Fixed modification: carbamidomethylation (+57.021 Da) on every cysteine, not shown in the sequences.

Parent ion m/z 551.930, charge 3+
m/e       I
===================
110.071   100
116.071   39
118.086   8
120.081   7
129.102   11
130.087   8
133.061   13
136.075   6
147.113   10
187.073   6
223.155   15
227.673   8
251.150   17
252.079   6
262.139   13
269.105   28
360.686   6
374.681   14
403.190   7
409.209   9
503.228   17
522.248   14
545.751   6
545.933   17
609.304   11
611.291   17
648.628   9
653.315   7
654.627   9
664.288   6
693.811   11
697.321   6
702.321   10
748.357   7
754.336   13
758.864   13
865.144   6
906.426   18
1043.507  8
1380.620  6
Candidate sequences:
1. HLQTMHGTTTHFDK | high
Mods: none
Chemical formula: C71H108N22O22S
Theoretical neutral mass: 1652.7729 Da
Protein match: Receptor-type tyrosine-protein phosphatase epsilon (PTPRE, P23469)
Protein's organism: Homo sapiens
Precursor neutral mass: 1652.768 Da
Residues the ladder does not order: Q3-M5, T9-H11
Peak identities:
* 110.071 = H immonium
* 269.105 = internal MH
* 906.426 = b8
* 251.150 = b2
* 545.933 = precursor-H2O+++
* 611.291 = b5
* 223.155 = a2
* 374.681 = b6++
* 522.248 = y9++
* 758.864 = y13++
* 262.139 = y2
* 754.336 = b13++
* 129.102 = y1-H2O
* 693.811 = y12-NH3++
* 702.321 = y12++
* 147.113 = y1
* 409.209 = y3
* 130.087 = y1-NH3
* 403.190 = b7++
* 748.357 = b6
* 120.081 = F immonium
* 545.751 = b10-H2O++

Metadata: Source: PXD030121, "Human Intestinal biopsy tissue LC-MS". Sampled organism(s): Homo sapiens. Conditions of this sample: material: colon biopsy tissue; clinical group: severe ulcerative colitis; treatment: none (no infliximab history). The digesting enzyme was trypsin. Mass spectrometer: Orbitrap Exploris 480. Fragmentation method: HCD.